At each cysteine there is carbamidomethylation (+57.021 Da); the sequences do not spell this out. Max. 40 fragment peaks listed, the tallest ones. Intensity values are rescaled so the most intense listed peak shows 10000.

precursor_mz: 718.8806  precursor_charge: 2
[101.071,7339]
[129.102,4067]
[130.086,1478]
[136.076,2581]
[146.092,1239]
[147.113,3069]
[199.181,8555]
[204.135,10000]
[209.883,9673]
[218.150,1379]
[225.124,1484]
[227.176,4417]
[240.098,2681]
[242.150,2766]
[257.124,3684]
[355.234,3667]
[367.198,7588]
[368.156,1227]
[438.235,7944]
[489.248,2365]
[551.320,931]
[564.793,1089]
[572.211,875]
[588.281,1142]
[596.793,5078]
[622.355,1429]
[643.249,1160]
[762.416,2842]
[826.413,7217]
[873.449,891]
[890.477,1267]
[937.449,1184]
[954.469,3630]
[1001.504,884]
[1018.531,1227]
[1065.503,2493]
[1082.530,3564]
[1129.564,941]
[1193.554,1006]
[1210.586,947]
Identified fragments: y1 +K at 147.113 | y2 +G at 204.135 | y3 +Y at 367.198 | y4 +A at 438.235 | y5 +I at 551.320 | y6 +A at 622.355 | y8 +GM(+15.99) at 826.413 | y9 +Q at 954.469 | y10 +Q at 1082.530 | y11 +Q at 1210.586 | b2 +LL at 227.176 | b3 +Q at 355.234 | y1-H2O at 129.102 | y1-NH3 at 130.086 | y8-CH4SO at 762.416 | y9-CH4SO at 890.477 | y9-NH3 at 937.449 | y10-CH4SO at 1018.531 | y10-NH3 at 1065.503 | y11-NH3 at 1193.554 | a2 at 199.181 | internal LQ at 242.150 | internal QQ at 257.124 | immonium Q at 101.071 | immonium Y at 136.076
Plausible peptides:
#1 LLQQQGM(+15.99)AIAYGK (99%)
Modifications: oxidation on M7
Precursor error: -1.9 ppm
Cleavages seen: 10 of 12
Precursor neutral mass: 1435.747 Da
Order not shown by the fragments: G6-M7

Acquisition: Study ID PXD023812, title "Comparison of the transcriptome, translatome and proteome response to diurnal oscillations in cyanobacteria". The sample was sourced from Synechocystis sp. PCC 6803 substr. GT-I. Conditions of this sample: strain: PCC 6803 substrain GT-I; material: cells; medium: BG-11; setting: turbidostat photobioreactor, artificial day-night light regime, 7% CO2. Cleaved with trypsin. Acquired on Q Exactive HF with HCD.